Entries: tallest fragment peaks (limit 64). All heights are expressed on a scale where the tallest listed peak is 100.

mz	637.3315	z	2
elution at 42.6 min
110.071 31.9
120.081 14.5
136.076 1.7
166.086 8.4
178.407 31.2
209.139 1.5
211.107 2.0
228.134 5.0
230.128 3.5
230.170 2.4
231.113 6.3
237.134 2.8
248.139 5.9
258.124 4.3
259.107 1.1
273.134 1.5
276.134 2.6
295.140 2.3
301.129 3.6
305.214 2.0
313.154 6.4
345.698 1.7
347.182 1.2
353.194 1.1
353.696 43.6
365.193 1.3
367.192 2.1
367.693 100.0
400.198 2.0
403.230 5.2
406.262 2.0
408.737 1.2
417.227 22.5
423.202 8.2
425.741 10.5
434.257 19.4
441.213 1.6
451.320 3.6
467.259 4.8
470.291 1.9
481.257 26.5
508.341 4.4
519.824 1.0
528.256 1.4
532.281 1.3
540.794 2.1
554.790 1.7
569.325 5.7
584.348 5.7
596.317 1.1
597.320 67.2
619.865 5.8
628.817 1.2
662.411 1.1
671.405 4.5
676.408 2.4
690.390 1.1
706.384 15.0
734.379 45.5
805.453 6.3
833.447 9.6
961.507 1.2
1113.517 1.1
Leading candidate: [+304.2071]-EYHVQFF (prob. 98%)
PTMs: a TMTpro tag on the N-terminus; Elemental formula: C56[13C]7H85N11[15N]2O15; Explained intensity: 56%; Backbone bonds with an ion: 6 of 6; Protein match: Histone-lysine N-methyltransferase NSD3 (NSD3, Q9BZ95); Location: 307-313; Organism: Homo sapiens; Peptide ends: one end was not made by the enzyme; Order not shown by the fragments: none
Peak identities: 110.071 immonium H; 120.081 immonium F; 136.076 immonium Y; 166.086 y1; 209.139 HV-CO internal; 228.134 VQ internal; 237.134 HV internal; 248.139 QF-CO internal; 273.134 YH-CO internal; 276.134 QF internal; 301.129 YH internal; 305.214 cleaved tag; 313.154 y2; 365.193 HVQ internal; 400.198 YHV internal; 406.262 a1; 417.227 b4++; 423.202 y3-H2O; 434.257 b1; 441.213 y3; 481.257 b5++; 528.256 YHVQ internal; 554.790 b6++; 569.325 a2; 597.320 b2; 628.817 precursor-NH3++; 706.384 a3; 734.379 b3; 805.453 a4; 833.447 b4; 961.507 b5

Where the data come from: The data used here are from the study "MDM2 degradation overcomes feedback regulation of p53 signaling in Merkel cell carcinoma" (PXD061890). The sample comes from Homo sapiens. Protein cleavage by trypsin. Instrument used: Orbitrap Fusion Lumos. Fragmentation used: HCD.